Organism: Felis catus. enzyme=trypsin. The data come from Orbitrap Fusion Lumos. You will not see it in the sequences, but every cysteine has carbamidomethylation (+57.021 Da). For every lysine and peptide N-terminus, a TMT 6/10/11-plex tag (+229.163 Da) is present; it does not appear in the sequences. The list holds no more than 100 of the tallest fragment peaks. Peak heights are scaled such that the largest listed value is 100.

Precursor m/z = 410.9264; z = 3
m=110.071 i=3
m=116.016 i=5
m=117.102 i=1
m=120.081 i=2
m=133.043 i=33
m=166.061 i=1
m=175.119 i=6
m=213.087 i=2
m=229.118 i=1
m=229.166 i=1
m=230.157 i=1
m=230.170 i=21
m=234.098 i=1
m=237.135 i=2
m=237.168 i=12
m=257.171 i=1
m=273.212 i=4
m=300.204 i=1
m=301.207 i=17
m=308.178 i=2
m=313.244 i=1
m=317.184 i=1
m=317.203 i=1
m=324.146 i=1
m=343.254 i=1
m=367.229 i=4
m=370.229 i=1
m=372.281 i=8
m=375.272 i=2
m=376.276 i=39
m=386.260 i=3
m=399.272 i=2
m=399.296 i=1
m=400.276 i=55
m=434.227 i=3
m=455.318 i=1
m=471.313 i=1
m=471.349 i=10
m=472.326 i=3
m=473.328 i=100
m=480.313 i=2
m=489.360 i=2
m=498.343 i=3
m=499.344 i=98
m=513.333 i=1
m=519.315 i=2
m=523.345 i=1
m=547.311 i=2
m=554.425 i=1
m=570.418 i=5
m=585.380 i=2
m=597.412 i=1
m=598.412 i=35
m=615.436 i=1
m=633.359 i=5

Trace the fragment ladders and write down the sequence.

The precursor sits at m/z 410.9264 with charge 3+, so the neutral mass is 1229.757 Da.

y ions in order from the C-terminus, measured from water plus a proton (19.018):
y1 376.276: +357.258 = K(+229.16)
y2 473.328: +97.052 = P
y3 633.359: +160.031 = C(+57.02)
Last y ion to MH+: 597.41 = a gap, not read here

b ions: N-terminus first, starting mass one proton (1.007):
b1 301.207: +300.200 = A with the terminal +229.16
b2 400.276: +99.069 = V
b3 499.344: +99.068 = V
b4 598.412: +99.068 = V
Subtract the last b ion from the whole peptide (MH+, less water): 614.34 = a gap, not read here

Record: peptide AVVVCPK, matched; mass 1229.757 Da, calculated.

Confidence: almost certain, 98%
Fragment annotation:
| m/z | ion |
|---|---|
| 376.276 | y1 |
| 473.328 | y2 |
| 237.168 | y2^2 |
| 633.359 | y3 |
| 317.184 | y3^2 |
| 301.207 | b1 |
| 400.276 | b2 |
| 499.344 | b3 |
| 598.412 | b4 |
| 455.318 | y2-H2O |
| 273.212 | a1 |
| 372.281 | a2 |
| 471.349 | a3 |
| 570.418 | a4 |
| 133.043 | immonium C(cam) |
| 230.170 | intact tag |